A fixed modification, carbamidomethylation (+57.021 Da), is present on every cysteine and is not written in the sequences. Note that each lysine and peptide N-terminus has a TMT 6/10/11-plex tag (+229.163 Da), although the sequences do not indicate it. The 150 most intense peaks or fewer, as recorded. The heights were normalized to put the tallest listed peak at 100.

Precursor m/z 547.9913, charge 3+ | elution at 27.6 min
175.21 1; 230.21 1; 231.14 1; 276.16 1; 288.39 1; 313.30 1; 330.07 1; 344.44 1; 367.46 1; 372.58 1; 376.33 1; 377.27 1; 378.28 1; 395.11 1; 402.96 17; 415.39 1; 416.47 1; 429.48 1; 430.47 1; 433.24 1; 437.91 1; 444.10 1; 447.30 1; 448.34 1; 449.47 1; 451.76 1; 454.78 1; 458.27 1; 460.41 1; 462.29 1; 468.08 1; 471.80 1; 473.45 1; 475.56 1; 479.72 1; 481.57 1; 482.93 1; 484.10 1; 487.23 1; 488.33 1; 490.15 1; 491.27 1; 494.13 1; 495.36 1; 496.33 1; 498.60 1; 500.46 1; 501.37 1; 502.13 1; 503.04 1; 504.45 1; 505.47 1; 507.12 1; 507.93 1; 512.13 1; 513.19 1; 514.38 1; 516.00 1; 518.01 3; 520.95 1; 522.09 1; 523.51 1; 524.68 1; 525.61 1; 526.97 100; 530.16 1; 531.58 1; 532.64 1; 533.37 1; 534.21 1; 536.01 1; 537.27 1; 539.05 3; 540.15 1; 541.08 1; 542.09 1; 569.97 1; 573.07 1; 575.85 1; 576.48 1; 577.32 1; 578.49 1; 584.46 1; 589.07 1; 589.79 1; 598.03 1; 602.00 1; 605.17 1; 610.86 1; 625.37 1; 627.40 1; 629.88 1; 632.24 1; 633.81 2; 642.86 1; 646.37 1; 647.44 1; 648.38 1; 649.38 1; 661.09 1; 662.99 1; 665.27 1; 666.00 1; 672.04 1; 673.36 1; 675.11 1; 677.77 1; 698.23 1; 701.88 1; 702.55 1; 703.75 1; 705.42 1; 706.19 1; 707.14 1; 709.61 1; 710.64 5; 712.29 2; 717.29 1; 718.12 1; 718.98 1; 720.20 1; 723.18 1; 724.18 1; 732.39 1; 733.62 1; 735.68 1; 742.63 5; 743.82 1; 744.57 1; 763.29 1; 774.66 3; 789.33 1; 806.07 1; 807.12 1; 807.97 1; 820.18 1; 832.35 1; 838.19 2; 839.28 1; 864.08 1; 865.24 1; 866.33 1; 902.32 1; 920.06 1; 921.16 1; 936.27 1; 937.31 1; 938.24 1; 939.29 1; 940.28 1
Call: M(+15.99)AQFDAKK - 0.90
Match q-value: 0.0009
Order taken from the database: M1-D5, A6-K8
Assigned peaks:
m/z 402.96: y3++

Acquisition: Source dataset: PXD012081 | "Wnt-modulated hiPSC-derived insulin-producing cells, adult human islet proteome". Organism(s): Homo sapiens. The sample: run type: fraction series; material: hiPSC-derived pancreatic endocrine cells and adult pancreatic islets (mixed in TMT pool); extract: basic pH reversed-phase peptide fraction. Proteolysis: trypsin. Tandem mass spectra were obtained on Orbitrap Fusion by means of CID fragmentation. Fragments were measured at unit resolution, so match them within 0.5 m/z.